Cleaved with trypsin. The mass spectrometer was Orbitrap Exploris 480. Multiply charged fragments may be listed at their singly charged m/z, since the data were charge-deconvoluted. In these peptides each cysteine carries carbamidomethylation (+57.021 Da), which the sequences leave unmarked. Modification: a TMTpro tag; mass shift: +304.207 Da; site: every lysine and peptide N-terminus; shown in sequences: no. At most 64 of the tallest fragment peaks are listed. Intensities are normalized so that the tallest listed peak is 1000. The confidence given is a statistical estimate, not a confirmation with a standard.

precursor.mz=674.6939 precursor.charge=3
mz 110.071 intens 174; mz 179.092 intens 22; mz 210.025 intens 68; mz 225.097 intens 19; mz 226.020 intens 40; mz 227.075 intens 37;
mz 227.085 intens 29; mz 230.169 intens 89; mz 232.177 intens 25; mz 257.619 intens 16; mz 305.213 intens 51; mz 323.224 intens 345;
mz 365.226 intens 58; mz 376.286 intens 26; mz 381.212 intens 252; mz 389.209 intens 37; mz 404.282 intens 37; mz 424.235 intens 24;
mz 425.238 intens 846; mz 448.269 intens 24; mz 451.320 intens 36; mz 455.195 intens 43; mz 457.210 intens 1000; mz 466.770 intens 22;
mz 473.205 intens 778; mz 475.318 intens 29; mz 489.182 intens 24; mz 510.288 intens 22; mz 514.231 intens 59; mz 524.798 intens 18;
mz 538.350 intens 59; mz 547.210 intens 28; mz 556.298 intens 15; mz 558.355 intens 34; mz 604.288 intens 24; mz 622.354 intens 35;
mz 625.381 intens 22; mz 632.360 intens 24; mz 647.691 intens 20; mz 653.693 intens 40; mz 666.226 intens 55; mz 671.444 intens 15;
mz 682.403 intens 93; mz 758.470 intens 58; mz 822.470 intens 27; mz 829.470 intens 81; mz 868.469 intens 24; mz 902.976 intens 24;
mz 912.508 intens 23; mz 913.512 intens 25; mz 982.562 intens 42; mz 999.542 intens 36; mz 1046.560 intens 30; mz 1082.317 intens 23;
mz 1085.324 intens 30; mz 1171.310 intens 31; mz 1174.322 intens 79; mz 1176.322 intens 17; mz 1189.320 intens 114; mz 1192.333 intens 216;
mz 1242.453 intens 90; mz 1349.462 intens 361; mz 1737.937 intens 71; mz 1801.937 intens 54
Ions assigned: 451.320 -> y1; 538.350 -> y2; 625.381 -> y3; 682.403 -> y4; 829.470 -> y5; 404.282 -> b1; 475.318 -> b2; 622.354 -> b3; 822.470 -> b5; 1046.560 -> b7; 912.508 -> y6-CH4SO; 999.542 -> y7-CH4SO; 558.355 -> b3-CH4SO; 671.444 -> b4-CH4SO; 758.470 -> b5-CH4SO; 982.562 -> b7-CH4SO; 376.286 -> a1; 110.071 -> imm(H); 305.213 -> whole tag; 913.512 -> y6-CH4SO isotope
Interpretation: VAM[+15.9949]LSHSM[+15.9949]FGSSK, fairly confident
PTMs: oxidation on M3 and oxidation on M8 | Molecular formula: C75[13C]14H146N18[15N]4O26S2 | Matched intensity: 15% | Bond coverage: 10 of 12 | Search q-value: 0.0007 | Residues the ladder does not order: L4-S5, H6-S7